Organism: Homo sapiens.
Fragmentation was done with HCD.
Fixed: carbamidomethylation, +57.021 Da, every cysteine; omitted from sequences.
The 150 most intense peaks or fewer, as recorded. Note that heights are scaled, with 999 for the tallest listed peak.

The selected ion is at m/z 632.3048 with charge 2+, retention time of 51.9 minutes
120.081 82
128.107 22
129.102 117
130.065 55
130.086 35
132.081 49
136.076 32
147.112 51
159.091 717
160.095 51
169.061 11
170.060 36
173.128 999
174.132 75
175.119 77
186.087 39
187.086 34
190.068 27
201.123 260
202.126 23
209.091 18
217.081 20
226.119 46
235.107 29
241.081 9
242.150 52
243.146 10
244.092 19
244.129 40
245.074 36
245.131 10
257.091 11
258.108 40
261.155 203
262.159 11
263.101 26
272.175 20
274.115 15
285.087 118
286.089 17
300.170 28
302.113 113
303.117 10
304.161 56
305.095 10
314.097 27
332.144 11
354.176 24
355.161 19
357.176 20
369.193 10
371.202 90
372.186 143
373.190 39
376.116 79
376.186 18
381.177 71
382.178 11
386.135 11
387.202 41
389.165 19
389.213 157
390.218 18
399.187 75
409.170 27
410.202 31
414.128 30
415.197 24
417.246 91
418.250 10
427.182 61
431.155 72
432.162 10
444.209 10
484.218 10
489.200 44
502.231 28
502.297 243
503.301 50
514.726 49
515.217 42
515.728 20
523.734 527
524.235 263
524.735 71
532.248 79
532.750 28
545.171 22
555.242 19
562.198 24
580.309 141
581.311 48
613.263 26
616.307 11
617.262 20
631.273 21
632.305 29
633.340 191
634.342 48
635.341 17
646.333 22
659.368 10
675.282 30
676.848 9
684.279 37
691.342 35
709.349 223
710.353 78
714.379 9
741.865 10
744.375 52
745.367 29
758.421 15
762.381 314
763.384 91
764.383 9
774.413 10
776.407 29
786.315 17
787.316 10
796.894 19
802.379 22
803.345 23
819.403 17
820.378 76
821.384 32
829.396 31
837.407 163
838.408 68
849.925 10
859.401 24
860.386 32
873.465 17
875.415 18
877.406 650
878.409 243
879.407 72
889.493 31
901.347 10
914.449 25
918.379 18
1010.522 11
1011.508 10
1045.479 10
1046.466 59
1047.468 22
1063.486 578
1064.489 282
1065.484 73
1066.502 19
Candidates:
#1 SLWDEMLQNK (0.99)
Matched intensity: 70% | From protein: Thioredoxin domain-containing protein 3 (NME8, Q8N427) | Position in protein: 18-27 | Species: Homo sapiens | Neutral mass: 1262.595 Da
What each peak is: 147.112 = y1; 261.155 = y2; 389.213 = y3; 502.297 = y4; 762.381 = y6; 877.406 = y7; 1063.486 = y8; 532.248 = y8 2+; 201.123 = b2; 387.202 = b3; 502.231 = b4; 129.102 = y1-H2O; 130.086 = y1-NH3; 243.146 = y2-H2O; 244.129 = y2-NH3; 371.202 = y3-H2O; 372.186 = y3-NH3; 616.307 = y5-NH3; 744.375 = y6-H2O; 859.401 = y7-H2O; 860.386 = y7-NH3; 1045.479 = y8-H2O; 1046.466 = y8-NH3; 523.734 = y8-NH3 2+; 369.193 = b3-H2O; 484.218 = b4-H2O; 613.263 = b5-H2O; 173.128 = a2; 632.305 = precursor 2+; 217.081 = int(DE-CO); 242.150 = int(LQ); 245.074 = int(DE); 245.131 = int(ML); 272.175 = int(LW-CO); 300.170 = int(LW); 302.113 = int(WD); 373.190 = int(MLQ); 376.116 = int(DEM); 415.197 = int(LWD); 431.155 = int(WDE); 489.200 = int(DEML); 562.198 = int(WDEM); 159.091 = immonium W; 160.095 = immonium W M+1; 174.132 = a2 M+1; 202.126 = b2 M+1; 262.159 = y2 M+1; 303.117 = int(WD) M+1; 390.218 = y3 M+1; 432.162 = int(WDE) M+1; 503.301 = y4 M+1; 524.235 = y8-NH3 2+ M+1; 524.735 = y8-NH3 2+ M+2; 532.750 = y8 2+ M+1; 763.384 = y6 M+1; 764.383 = y6 M+2; 878.409 = y7 M+1; 879.407 = y7 M+2; 1047.468 = y8-NH3 M+1; 1064.489 = y8 M+1; 1065.484 = y8 M+2